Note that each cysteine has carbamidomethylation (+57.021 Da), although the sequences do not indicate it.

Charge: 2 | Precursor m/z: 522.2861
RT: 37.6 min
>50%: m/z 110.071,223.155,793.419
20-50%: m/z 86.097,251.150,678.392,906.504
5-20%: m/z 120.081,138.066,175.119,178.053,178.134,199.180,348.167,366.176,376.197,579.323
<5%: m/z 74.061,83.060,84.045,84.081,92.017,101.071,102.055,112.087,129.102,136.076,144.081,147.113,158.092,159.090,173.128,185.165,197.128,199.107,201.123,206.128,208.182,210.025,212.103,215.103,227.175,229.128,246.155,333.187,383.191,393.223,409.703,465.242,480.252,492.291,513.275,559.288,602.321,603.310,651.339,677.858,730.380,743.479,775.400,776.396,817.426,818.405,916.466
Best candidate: HIDVSVFAR
Confidence in the match: 99%
Monoisotopic mass: 1042.5560 Da; Intensity explained: 80%; Cleavages seen: 8 of 8; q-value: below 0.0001; Protein match: Protocatechuate 3,4-dioxygenase, alpha subunit (RAM_09445, A0A9R0U782); Position in protein: 116-124; Taxon: Amycolatopsis mediterranei; Stretches of unproven order: none
Marked peaks: 86.097 [L/I immonium], 110.071 [H immonium], 112.087 [R-NH3 immonium], 120.081 [F immonium], 158.092 [y1-NH3], 175.119 [y1], 215.103 [internal DV], 223.155 [a2], 229.128 [y2-NH3], 246.155 [y2], 251.150 [b2], 348.167 [b3-H2O], 366.176 [b3], 376.197 [y3-NH3], 393.223 [y3], 465.242 [b4], 492.291 [y4], 513.275 [p-H2O(2+)], 579.323 [y5], 651.339 [b6], 678.392 [y6], 776.396 [y7-NH3], 793.419 [y7], 906.504 [y8]

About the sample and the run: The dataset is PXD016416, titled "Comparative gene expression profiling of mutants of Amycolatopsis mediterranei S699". Organism of origin: Amycolatopsis mediterranei S699. Experimental condition: material: cells. Protease used: trypsin. The instrument was Q Exactive.